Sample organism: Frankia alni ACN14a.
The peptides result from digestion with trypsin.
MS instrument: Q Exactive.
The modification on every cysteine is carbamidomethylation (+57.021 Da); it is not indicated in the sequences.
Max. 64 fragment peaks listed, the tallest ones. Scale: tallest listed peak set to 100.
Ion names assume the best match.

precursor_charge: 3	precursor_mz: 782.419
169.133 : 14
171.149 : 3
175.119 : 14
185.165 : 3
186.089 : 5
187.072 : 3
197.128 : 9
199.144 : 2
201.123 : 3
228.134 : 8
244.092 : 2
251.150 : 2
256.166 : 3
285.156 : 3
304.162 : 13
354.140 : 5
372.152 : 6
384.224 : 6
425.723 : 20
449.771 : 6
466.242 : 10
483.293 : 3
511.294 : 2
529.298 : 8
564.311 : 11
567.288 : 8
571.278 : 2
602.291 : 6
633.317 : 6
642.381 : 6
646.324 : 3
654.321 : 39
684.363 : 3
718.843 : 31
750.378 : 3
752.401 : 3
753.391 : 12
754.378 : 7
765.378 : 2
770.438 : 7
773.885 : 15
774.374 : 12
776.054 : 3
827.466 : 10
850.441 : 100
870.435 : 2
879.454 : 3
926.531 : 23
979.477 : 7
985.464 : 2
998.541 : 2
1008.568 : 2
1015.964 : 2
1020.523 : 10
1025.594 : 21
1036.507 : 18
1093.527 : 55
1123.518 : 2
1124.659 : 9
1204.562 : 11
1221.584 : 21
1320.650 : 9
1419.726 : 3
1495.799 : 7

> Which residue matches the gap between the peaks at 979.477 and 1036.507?
The gap equals 57.030 and corresponds to glycine (G), which has a residue mass of 57.021.

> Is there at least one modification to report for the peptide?
No.

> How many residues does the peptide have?
23 amino acid residues.

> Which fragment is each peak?
int(PV-CO) at 169.133 | int(VV-CO) at 171.149 | y1 at 175.119 | int(QG) at 186.089 | int(GE) at 187.072 | int(PV) at 197.128 | int(VV) at 199.144 | int(TV) at 201.123 | int(VQ) at 228.134 | int(GGE) at 244.092 | int(GVV) at 256.166 | int(QGV) at 285.156 | int(QGGE) at 372.152 | int(QGVV) at 384.224 | y8²⁺ at 425.723 | y4 at 466.242 | b5-H2O at 511.294 | b5 at 529.298 | y5 at 567.288 | y12-H2O²⁺ at 602.291 | b6 at 642.381 | y6 at 654.321 | y7 at 753.391 | b7 at 770.438 | b8 at 827.466 | y8 at 850.441 | b9 at 926.531 | y9 at 979.477 | b10-NH3 at 1008.568 | b10 at 1025.594 | y10 at 1036.507 | y11 at 1093.527 | b11 at 1124.659 | y12-NH3 at 1204.562 | y12 at 1221.584 | y13 at 1320.650 | y14 at 1419.726 | b15 at 1495.799

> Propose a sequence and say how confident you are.
AKETVIQGVVVQGGEPVSTGYAR (prob. 99%)

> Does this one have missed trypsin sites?
1 skipped, after K2.

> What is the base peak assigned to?
Peak at m/z 850.441, assigned y8: the last 8 residues (PVSTGYAR), charge 1+.

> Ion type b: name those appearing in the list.
b5, b6, b7, b8, b9, b10, b11 and b15.

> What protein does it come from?
DUF1416 domain-containing protein (FRAAL0944, Q0RS55), residues 17 to 39.